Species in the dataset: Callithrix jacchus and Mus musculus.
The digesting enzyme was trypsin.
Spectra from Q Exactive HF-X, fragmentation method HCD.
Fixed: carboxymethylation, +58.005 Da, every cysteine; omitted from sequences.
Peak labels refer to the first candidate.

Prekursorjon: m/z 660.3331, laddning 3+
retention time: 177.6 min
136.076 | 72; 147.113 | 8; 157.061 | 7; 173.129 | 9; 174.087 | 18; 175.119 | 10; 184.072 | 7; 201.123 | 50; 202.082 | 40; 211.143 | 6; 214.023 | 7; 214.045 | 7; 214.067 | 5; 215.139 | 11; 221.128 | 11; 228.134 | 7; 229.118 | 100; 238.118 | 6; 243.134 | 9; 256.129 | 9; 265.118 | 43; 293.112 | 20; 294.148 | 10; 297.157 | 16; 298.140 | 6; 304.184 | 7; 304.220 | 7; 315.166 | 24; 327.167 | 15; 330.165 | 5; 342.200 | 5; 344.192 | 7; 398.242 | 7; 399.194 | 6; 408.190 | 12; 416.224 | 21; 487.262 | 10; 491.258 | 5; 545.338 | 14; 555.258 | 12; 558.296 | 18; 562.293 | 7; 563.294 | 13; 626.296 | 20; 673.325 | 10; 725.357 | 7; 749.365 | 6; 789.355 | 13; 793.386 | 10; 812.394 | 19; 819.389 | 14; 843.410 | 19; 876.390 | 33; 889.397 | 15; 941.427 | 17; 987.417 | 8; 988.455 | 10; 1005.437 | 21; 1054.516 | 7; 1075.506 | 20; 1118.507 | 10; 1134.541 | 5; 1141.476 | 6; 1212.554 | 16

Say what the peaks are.
y1 at 175.119, y4 at 416.224, y5 at 487.262, y6 at 558.296, y7 at 673.325, y9 at 889.397, y10 at 988.455, y11 at 1075.506, y12 at 1212.554, y17²⁺ at 819.389, b2 at 229.118, b3 at 342.200, y4-NH3 at 399.194, a2 at 201.123, internal PGT-H2O at 238.118, internal PGT at 256.129, internal AAPG at 297.157, internal PGTA at 327.167, internal PGTAVH at 563.294

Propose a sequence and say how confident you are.
VELPGTAVHSVSEDAAPGSR
ID confidence: high, 99%
Runners-up: n/a
Probably co-isolated: NSLESYAFNM(ox)K [z=2] - y1 at 147.113, b2 at 202.082, y2 at 294.148, b3 at 315.166, y3 at 408.190, y4 at 555.258, y5 at 626.296, y6 at 789.355, y7 at 876.390, y8 at 1005.437, y9 at 1118.507